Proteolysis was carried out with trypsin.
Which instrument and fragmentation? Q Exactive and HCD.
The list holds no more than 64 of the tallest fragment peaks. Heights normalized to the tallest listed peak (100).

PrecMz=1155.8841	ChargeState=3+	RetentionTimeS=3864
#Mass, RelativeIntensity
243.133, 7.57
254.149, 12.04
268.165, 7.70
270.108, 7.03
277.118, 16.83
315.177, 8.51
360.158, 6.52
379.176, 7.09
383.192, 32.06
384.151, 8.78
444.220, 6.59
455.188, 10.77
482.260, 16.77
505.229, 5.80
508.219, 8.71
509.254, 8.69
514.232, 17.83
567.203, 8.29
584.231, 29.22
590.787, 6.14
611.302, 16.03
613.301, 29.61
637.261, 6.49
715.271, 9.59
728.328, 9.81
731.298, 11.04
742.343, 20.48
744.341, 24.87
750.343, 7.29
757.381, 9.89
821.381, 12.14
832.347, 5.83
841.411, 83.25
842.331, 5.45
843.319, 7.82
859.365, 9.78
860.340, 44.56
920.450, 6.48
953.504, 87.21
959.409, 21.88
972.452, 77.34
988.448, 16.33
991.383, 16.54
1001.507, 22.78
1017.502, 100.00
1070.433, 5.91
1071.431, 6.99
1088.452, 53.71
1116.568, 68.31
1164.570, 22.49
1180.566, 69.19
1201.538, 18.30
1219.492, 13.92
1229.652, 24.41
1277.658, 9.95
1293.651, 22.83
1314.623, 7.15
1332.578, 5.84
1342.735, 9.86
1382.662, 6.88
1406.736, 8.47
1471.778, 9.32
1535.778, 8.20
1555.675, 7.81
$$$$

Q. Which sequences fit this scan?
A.
#1 LDPGVEMVMPGDNAEFEVELIYPVALEEGM(ox)R (confidence 99%)

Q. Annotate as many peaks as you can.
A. 379.176 (y3); 508.219 (y4); 637.261 (y5); 750.343 (y6); 821.381 (y7); 920.450 (y8); 1017.502 (y9); 509.254 (y9++); 1180.566 (y10); 590.787 (y10++); 1293.651 (y11); 1406.736 (y12); 1535.778 (y13); 383.192 (b4); 482.260 (b5); 611.302 (b6); 742.343 (b7); 841.411 (b8); 972.452 (b9); 1555.675 (b15); 315.177 (y3-CH4SO); 444.220 (y4-CH4SO); 757.381 (y7-CH4SO); 953.504 (y9-CH4SO); 1116.568 (y10-CH4SO); 1229.652 (y11-CH4SO); 1342.735 (y12-CH4SO); 1471.778 (y13-CH4SO); 243.133 (int EL); 254.149 (int PGV); 268.165 (int PVA); 270.108 (int DPG); 277.118 (int EF); 360.158 (int VEM); 384.151 (int PGDN); 455.188 (int PGDNA); 505.229 (int EFEV); 514.232 (int PGVEM); 584.231 (int PGDNAE); 613.301 (int PGVEMV)

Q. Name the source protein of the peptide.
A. Elongation factor Tu (tuf, B5Y989, Coprothermobacter proteolyticus), residues 355 to 385.